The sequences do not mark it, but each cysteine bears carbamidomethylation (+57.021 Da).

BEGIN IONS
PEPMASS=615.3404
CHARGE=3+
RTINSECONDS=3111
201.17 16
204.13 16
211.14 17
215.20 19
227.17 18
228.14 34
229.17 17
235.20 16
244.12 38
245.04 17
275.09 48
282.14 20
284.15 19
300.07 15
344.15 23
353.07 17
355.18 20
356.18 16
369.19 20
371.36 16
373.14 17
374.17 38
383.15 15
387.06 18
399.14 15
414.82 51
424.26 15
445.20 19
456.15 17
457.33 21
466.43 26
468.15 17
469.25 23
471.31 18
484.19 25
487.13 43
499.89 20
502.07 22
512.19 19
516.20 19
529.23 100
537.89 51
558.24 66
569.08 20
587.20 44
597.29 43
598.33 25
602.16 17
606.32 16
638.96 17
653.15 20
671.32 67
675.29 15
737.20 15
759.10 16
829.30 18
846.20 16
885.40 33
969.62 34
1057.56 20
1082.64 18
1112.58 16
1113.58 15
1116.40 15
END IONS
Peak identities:
y2 204.13
y5++ 244.12
y3 275.09
b3 353.07
y4 374.17
y5-H2O 469.25
b9-H2O++ 471.31
y5 487.13
y10++ 499.89
b10++ 537.89
y6 558.24
b11++ 587.20
b5-NH3 602.16
y7 671.32
b8-NH3 829.30
b8 846.20
y9 885.40
y12 1112.58
Match: QSHHELGGLDVLALVAGK - 99%
Elemental formula: C81H134N24O25
Theoretical neutral mass: 1842.9952 Da
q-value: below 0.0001
From protein: Uncharacterized oxidoreductase YhxD (yhxD, P40398)
Taxon: Bacillus subtilis

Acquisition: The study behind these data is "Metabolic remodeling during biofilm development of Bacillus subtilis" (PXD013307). Sampled organism(s): Bacillus subtilis subsp. subtilis NCIB 3610 = ATCC 6051 = DSM 10. The protein sample was treated with trypsin for digestion. Fragmentation used: HCD. MS2 resolution: low (0.5 m/z tolerance).